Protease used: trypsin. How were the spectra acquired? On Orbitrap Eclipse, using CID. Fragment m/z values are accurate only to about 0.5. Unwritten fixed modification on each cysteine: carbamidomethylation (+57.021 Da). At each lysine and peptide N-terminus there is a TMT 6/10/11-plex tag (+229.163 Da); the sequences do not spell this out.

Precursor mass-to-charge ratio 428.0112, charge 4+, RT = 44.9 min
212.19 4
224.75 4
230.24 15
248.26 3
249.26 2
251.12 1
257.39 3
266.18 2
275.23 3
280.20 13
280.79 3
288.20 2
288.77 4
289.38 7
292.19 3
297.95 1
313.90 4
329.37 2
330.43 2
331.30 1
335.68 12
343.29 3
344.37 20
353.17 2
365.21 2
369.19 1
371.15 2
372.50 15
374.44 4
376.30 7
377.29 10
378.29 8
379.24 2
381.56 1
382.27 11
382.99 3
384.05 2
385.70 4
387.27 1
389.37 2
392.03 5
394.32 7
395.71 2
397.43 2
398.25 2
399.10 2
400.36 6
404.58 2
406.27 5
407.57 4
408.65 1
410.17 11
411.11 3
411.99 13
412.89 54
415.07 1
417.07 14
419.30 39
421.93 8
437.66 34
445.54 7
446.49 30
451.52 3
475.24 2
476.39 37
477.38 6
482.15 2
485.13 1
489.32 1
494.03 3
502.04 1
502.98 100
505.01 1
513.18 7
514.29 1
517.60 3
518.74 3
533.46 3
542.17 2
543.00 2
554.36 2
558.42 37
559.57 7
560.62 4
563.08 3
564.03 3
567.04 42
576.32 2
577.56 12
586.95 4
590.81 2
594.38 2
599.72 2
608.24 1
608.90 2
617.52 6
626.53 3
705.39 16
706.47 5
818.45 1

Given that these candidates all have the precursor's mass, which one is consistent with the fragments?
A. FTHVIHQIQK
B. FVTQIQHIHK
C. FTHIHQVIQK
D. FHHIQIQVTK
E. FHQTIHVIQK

B, FVTQIQHIHK.

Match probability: 0.99
Ion assignments: 502.98 y6²⁺, 567.04 y7²⁺, 476.39 b2, 446.49 y5²⁺, 705.39 b4, 411.99 y8³⁺, 335.68 y6³⁺, 577.56 b3, 410.17 b5²⁺, 382.27 y4²⁺, 377.29 b1, 376.30 y1, 477.38 b2+i, 706.47 b4+i, 626.53 y3